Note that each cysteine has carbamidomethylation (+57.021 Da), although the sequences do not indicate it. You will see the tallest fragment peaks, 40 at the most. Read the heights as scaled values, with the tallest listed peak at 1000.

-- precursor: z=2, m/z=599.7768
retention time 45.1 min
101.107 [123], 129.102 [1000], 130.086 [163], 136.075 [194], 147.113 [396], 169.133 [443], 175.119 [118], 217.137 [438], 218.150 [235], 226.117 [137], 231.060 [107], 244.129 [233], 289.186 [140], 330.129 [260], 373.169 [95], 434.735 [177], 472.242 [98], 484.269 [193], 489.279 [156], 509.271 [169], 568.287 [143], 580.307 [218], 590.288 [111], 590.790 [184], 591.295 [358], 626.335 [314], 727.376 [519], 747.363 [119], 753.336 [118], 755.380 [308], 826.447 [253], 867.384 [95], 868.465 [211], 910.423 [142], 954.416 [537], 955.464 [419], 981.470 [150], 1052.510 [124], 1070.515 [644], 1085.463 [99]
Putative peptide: LMSNGFEGESK [confident]
Formula: C50H79N13O19S
Calculated mass: 1197.5336 Da
Mass error: +4.6 ppm
Intensity explained: 30%
Backbone bonds with an ion: 5 of 10
Order not fixed by the main ion series: G5-S10
Peak identities: y1 at 147.113, y7 at 753.336, y8 at 867.384, y9 at 954.416, y10 at 1085.463, y1-H2O at 129.102, y1-NH3 at 130.086, a2 at 217.137, imm(K) at 101.107
Another precursor seems to contribute: KDEVFAGYAAK [z=2] - y2 at 218.150, b2 at 244.129, y3 at 289.186, b3 at 373.169, b4 at 472.242, y5 at 509.271, y6 at 580.307, y7 at 727.376, b7 at 747.363, y8 at 826.447, b8 at 910.423, b9 at 981.470, b10 at 1052.510, y10 at 1070.515

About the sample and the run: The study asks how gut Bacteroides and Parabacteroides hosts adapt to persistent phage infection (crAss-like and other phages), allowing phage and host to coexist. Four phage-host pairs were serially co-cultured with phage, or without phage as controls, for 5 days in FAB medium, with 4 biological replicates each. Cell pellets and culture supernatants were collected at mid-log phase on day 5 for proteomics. Digestion protease: trypsin. The measurements used Orbitrap Exploris 480 as the mass spectrometer and HCD for fragmentation.